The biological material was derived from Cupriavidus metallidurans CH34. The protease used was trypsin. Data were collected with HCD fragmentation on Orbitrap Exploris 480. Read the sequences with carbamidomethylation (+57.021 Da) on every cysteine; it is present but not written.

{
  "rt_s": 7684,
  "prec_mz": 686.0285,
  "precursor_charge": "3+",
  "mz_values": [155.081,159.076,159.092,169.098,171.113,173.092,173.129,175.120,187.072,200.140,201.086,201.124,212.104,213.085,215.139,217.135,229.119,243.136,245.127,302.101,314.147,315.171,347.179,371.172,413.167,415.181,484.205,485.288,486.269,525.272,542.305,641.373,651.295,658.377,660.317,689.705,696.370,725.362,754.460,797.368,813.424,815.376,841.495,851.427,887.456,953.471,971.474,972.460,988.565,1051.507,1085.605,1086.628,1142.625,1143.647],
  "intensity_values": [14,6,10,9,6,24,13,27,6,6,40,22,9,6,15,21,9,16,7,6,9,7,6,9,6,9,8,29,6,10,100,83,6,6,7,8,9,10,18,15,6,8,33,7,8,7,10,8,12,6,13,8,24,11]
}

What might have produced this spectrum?
- AELADDVTVGPFSIVGPNVR (0.99)

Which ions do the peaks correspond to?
{"y5": 542.305, "y6": 641.373, "b2": 201.086, "y8": 841.495, "y4": 485.288, "y1": 175.120, "y11": 1142.625, "a2": 173.092, "int VT": 201.124, "int PF-CO": 217.135, "y7": 754.460, "int EL": 243.136, "b8-H2O": 797.368, "int EL-CO": 215.139, "int GP": 155.081, "y10": 1085.605, "int VT-CO": 173.129, "y9": 988.565, "b10": 971.474, "y5-NH3": 525.272, "int LADD": 415.181, "int PN": 212.104, "b8": 815.376, "int PF": 245.127, "b10-H2O": 953.471, "int ADD": 302.101, "int AD-CO": 159.076, "y9-NH3++": 486.269, "int AD": 187.072}

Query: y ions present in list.
y1, y4, y5, y6, y7, y8, y9, y10 and y11.

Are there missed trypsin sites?
Zero missed sites.